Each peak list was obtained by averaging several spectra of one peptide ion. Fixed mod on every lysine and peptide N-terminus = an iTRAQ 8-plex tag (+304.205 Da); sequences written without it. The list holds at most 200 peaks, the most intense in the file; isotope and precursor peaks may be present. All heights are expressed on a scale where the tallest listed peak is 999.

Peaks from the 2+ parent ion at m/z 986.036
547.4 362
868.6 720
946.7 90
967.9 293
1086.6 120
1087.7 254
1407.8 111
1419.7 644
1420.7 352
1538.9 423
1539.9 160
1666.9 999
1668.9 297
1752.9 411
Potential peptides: {"EINTLNDWETK": 0.60}
Labelled peaks: 547.4: b2, 1419.7: b9, 1407.8: y9-NH3, 1086.6: b7-H2O, 1087.7: b7-NH3, 1420.7: b9 isotope

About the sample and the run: This one is from Arabidopsis thaliana. Fragmentation was done with CID. Expect fragment mass errors of up to 0.5 m/z.